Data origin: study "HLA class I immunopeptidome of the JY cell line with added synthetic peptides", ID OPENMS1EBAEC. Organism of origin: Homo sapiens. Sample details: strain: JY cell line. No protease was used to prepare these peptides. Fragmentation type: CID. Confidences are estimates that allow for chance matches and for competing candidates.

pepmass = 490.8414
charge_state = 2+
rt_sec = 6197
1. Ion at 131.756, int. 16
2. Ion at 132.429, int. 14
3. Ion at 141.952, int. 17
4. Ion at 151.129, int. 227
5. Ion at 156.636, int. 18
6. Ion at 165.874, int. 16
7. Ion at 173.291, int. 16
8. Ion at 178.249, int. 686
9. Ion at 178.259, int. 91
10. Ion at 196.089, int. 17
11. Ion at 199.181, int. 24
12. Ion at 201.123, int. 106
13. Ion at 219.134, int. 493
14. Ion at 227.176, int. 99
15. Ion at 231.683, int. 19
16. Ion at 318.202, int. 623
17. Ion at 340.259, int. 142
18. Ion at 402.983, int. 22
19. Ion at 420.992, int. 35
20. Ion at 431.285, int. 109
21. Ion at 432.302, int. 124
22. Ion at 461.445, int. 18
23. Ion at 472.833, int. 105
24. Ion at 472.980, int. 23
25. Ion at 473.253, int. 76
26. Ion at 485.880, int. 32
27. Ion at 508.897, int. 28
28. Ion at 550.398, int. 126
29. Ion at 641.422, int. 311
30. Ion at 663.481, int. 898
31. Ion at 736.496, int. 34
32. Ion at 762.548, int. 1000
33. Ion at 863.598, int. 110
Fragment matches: 199.181 [a2+], 201.123 [y2-H2O+], 219.134 [y2+], 227.176 [b2+], 318.202 [y3+], 340.259 [b3+], 431.285 [y4+], 550.398 [b5+], 641.422 [y6+], 663.481 [b6+], 736.496 [y7-H2O+], 762.548 [b7+], 863.598 [b8+]
Rank 1: LLLPILVTV
ID confidence: secure
Modified residues: none; Molecular formula: C49H89N9O11; Calculated mass: 979.6682 Da; Precursor error: +0.1 ppm; Bond coverage: 6 of 8; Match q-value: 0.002; Protein: E3 ubiquitin-protein ligase listerin (LTN1, O94822); Organism: Homo sapiens; Neutral mass: 979.668 Da